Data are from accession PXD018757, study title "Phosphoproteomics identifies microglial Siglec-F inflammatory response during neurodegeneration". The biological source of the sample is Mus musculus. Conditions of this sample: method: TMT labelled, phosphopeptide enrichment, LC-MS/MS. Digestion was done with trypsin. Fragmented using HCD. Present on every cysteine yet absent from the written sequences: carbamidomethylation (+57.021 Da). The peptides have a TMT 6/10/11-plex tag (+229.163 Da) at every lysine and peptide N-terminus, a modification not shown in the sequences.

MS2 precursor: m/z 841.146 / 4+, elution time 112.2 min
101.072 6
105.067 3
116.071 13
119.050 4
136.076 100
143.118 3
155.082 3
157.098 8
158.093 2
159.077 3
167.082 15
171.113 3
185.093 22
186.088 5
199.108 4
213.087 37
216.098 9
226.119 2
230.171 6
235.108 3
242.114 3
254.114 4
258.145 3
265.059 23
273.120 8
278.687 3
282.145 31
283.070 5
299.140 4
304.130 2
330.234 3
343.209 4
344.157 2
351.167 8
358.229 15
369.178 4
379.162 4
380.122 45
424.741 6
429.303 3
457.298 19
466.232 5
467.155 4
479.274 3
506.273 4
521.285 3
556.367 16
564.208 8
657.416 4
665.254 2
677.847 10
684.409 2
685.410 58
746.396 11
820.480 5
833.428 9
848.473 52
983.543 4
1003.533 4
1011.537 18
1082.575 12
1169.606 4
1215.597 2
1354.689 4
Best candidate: QVVEYYASQGIS[Phospho]PGAPRPSTPAMTPSPS[Phospho]P [55%] or QVVEYYASQGISPGAPRPST[Phospho]PAMTPSPS[Phospho]P [25%] or QVVEYYASQGISPGAPRPS[Phospho]TPAMTPSPS[Phospho]P [10%] or QVVEYYASQGISPGAPRPSTPAMT[Phospho]PSPS[Phospho]P [5%]
Too few site-determining ions to place the modification firmly.
Neutral mass: 3360.555 Da
Peak labels (top candidate):
101.072 6 imm. Q
105.067 3 unknown
116.071 13 y1
119.050 4 unknown
136.076 100 imm. Y
143.118 3 int GI-CO
155.082 3 int PG
157.098 8 unknown
158.093 2 int QG-CO
159.077 3 int AS
167.082 15 unknown
171.113 3 int GI
185.093 22 y2-H3PO4
186.088 5 int QG
199.108 4 int TP
213.087 37 unknown
216.098 9 int SQ
226.119 2 int PGA
230.171 6 tag ion
235.108 3 int YA
242.114 3 unknown
254.114 4 unknown
258.145 3 unknown
265.059 23 y2-H2O
273.120 8 int SQG
278.687 3 unknown
282.145 31 y3-H3PO4
283.070 5 y2
299.140 4 unknown
304.130 2 unknown
330.234 3 a1
343.209 4 unknown
344.157 2 int ASQG
351.167 8 unknown
358.229 15 b1
369.178 4 y4-H3PO4
379.162 4 unknown
380.122 45 y3
424.741 6 unknown
429.303 3 a2
457.298 19 b2
466.232 5 y5-H3PO4
467.155 4 y4
479.274 3 int PGAPR
506.273 4 unknown
521.285 3 unknown
556.367 16 b3
564.208 8 y5
657.416 4 a4
665.254 2 y6
677.847 10 unknown
684.409 2 unknown
685.410 58 b4
746.396 11 unknown
820.480 5 a5
833.428 9 unknown
848.473 52 b5
983.543 4 a6
1003.533 4 unknown
1011.537 18 b6
1082.575 12 b7
1169.606 4 b8
1215.597 2 unknown
1354.689 4 b10